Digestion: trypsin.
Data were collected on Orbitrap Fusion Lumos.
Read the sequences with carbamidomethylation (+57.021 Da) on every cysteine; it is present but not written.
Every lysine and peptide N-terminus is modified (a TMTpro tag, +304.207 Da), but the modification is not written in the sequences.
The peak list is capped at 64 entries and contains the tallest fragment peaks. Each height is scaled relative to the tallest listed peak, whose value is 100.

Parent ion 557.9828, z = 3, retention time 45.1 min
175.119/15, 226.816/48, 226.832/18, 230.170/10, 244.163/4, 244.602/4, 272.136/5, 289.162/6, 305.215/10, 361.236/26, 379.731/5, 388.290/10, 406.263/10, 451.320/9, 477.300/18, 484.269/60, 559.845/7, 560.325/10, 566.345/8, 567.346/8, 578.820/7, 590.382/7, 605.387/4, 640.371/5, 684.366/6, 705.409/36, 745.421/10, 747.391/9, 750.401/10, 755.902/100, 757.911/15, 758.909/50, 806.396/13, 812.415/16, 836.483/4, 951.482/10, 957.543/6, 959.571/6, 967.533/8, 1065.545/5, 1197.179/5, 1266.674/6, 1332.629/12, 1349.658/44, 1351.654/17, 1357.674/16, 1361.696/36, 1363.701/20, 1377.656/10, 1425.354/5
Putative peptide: TAIDMDKNR
Chance of being right: 0.99
Other contenders: none in contention
Calculated monoisotopic mass: 1670.9271 Da | Mass error: -0.3 ppm | Intensity explained: 28% | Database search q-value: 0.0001 | Precursor neutral mass: 1670.927 Da
Assignments:
175.119/15 = y1, 226.816/48 = none, 226.832/18 = none, 230.170/10 = none, 244.163/4 = none, 244.602/4 = none, 272.136/5 = y2-NH3, 289.162/6 = y2, 305.215/10 = intact tag, 361.236/26 = y3++, 379.731/5 = none, 388.290/10 = none, 406.263/10 = b1, 451.320/9 = none, 477.300/18 = b2, 484.269/60 = y5++, 559.845/7 = none, 560.325/10 = none, 566.345/8 = none, 567.346/8 = none, 578.820/7 = none, 590.382/7 = b3, 605.387/4 = none, 640.371/5 = none, 684.366/6 = none, 705.409/36 = b4, 745.421/10 = none, 747.391/9 = none, 750.401/10 = none, 755.902/100 = none, 757.911/15 = none, 758.909/50 = none, 806.396/13 = none, 812.415/16 = none, 836.483/4 = y4, 951.482/10 = b6, 957.543/6 = none, 959.571/6 = none, 967.533/8 = y5, 1065.545/5 = none, 1197.179/5 = none, 1266.674/6 = y8, 1332.629/12 = none, 1349.658/44 = none, 1351.654/17 = none, 1357.674/16 = none, 1361.696/36 = none, 1363.701/20 = none, 1377.656/10 = none, 1425.354/5 = none